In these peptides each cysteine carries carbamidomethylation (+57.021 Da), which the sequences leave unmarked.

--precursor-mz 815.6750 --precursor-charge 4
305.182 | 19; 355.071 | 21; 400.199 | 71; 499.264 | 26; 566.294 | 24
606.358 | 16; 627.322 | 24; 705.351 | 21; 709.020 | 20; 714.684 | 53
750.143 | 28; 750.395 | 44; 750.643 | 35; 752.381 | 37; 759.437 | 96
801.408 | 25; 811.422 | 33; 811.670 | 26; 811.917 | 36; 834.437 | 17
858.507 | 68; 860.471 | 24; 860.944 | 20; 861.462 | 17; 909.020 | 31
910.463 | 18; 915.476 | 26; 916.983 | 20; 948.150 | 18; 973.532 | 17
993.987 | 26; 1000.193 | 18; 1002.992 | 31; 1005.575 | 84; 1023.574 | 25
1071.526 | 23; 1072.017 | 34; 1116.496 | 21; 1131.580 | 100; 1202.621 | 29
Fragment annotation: 305.18 -> y3, 759.44 -> y8, 858.51 -> y9, 1005.58 -> y10, 909.02 -> y17^2+, 606.36 -> y17^3+, 750.14 -> y28^4+, 400.20 -> b3, 499.26 -> b4, 627.32 -> b5, 1116.50 -> b10, 1002.99 -> b18^2+, 1071.53 -> b19^2+, 714.68 -> b19^3+, 752.38 -> b20^3+, 801.41 -> b21^3+, 910.46 -> b25^3+, 948.15 -> b26^3+, 993.99 -> b18-18^2+, 811.42 -> precursor-17^4+, 750.40 -> y28^4+ isotope, 750.64 -> y28^4+ 2nd isotope, 811.67 -> precursor-17^4+ isotope, 811.92 -> precursor-17^4+ 2nd isotope
Peptide matches: {"VYHVQTEDSGVNNPHIITHLFVGGNILASK": "probable, 90%"}
Chemical formula: C146H227N41O44
Calculated mass: 3258.6786 Da
Precursor mass error: -2.3 ppm
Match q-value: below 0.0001
Protein match: Nickel-dependent hydrogenase large subunit (BHS09_28770, A0A4Y6DNH4)
Observed mass: 3258.671 Da
Order not shown by the fragments: V1-Y2, T6-G10, V11-N13, P14-T18, G23-N25, A28-K30

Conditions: Organism: Myxococcus xanthus. Sample conditions: material: cells; treatment: biotin 100 µM and cephalexin 35 µg/ml; time: 4 h; medium: 1% CTT liquid medium; extract: streptavidin enrichment of biotinylated proteins, on-bead tryptic digest. The protease here was trypsin. Instrument = Orbitrap Exploris 480; fragmentation = HCD.